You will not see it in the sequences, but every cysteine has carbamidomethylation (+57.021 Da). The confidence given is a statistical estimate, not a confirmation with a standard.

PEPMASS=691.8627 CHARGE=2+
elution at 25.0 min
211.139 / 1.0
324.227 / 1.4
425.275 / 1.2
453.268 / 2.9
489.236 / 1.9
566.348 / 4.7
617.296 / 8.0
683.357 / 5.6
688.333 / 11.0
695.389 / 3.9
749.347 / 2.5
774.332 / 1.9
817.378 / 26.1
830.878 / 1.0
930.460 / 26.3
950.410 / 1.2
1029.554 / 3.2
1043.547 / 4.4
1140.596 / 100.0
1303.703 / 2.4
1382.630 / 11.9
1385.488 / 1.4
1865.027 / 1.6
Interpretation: LEPLLEAQDQAR (99%)
Mods: none
Formula: C59H99N17O21
Calculated monoisotopic mass: 1381.7201 Da
Precursor error: -6.7 ppm
Backbone bonds with an ion: 7 of 11
Protein match: Importin N-terminal domain-containing protein (PDIGIT_LOCUS5063, A0A9W4XKM9)
Taxon: Periconia digitata
Residues the ladder does not order: L1-E2, D9-R12
Annotated peaks:
211.139 / 1.0 unassigned
324.227 / 1.4 internal PLL
425.275 / 1.2 a4
453.268 / 2.9 b4
489.236 / 1.9 y4
566.348 / 4.7 b5
617.296 / 8.0 y5
683.357 / 5.6 p-NH3++
688.333 / 11.0 y6
695.389 / 3.9 b6
749.347 / 2.5 unassigned
774.332 / 1.9 unassigned
817.378 / 26.1 y7
830.878 / 1.0 unassigned
930.460 / 26.3 y8
950.410 / 1.2 unassigned
1029.554 / 3.2 unassigned
1043.547 / 4.4 y9
1140.596 / 100.0 y10
1303.703 / 2.4 unassigned
1382.630 / 11.9 unassigned
1385.488 / 1.4 unassigned
1865.027 / 1.6 unassigned

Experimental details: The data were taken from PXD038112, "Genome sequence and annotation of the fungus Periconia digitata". Species: Periconia digitata. The sample: strain: Y3 (CNCM I-4278); material: mycelium. Protease for the digest: trypsin. The data come from timsTOF Pro.